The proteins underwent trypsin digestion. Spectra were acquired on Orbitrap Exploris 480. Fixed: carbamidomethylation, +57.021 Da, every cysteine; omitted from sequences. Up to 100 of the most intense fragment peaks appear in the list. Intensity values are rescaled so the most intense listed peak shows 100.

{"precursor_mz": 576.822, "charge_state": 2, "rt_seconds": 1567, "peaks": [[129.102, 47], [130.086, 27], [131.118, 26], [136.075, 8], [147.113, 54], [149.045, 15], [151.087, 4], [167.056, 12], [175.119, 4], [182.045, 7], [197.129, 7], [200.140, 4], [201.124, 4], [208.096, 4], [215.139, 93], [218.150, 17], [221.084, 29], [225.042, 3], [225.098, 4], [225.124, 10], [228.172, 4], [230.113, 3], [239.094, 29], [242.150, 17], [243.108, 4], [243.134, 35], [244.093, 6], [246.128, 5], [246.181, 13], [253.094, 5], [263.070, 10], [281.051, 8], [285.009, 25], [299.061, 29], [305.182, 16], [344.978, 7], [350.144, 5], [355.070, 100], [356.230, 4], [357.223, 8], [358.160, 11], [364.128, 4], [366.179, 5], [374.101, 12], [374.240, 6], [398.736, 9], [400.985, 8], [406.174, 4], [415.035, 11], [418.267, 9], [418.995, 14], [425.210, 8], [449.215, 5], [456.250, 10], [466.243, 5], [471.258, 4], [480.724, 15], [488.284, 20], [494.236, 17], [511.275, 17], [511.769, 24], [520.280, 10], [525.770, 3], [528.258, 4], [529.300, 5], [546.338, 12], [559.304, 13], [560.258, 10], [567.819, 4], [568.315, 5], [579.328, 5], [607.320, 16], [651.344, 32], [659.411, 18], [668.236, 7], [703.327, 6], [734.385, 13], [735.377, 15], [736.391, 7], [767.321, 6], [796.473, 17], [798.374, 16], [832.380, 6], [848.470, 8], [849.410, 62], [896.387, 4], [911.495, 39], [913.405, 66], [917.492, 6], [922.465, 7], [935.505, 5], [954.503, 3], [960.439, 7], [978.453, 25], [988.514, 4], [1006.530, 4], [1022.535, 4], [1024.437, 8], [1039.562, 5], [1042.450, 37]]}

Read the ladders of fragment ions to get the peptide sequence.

The precursor's neutral mass is 1151.629 Da, given m/z 576.822 and charge 2+.

y ions in order from the C-terminus, measured from water plus a proton (19.018):
y1 147.113: +128.095 = K
y2 218.150: +71.037 = A
y3 305.182: +87.032 = S
y4 418.267: +113.085 = L/I
y6 659.411: +241.144 = a mass that would fit L/I + Q
y7 796.473: +137.062 = H
y8 911.495: +115.022 = D
y9 1039.562: +128.067 = Q
From the end of the y ladder to the whole peptide (MH+): 113.07 = L/I

Take a proton (1.007) as the start and read the b series from the N-terminus:
b2 242.150: +241.143 = a mass that would fit L/I + Q
b4 494.236: +252.086 = a mass that would fit D + H
b5 607.320: +113.084 = L/I
b6 735.377: +128.057 = Q
b7 848.470: +113.093 = L/I
b9 1006.530: +158.060 = a mass that would fit A + S, or G + T
MH+ - H2O - last b ion: 128.10 = K

Record: peptide LQDHLQLSAK, matched; mass 1151.630 Da, calculated. Telling L from I takes more than these masses.

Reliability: high
Peak annotations: 129.102 y1-H2O | 130.086 y1-NH3 | 147.113 y1 | 200.140 y2-H2O | 201.124 y2-NH3 | 218.150 y2 | 225.124 b2-NH3 | 242.150 b2 | 305.182 y3 | 366.179 internal-DHL | 398.736 y7++ | 418.267 y4 | 456.250 y8++ | 466.243 a4 | 494.236 b4 | 511.275 y9-H2O++ | 511.769 y9-NH3++ | 520.280 y9++ | 529.300 y5-NH3 | 567.819 parent-H2O++ | 579.328 a5 | 607.320 b5 | 659.411 y6 | 735.377 b6 | 796.473 y7 | 848.470 b7 | 911.495 y8 | 917.492 b8-H2O | 988.514 b9-H2O | 1006.530 b9 | 1022.535 y9-NH3 | 1039.562 y9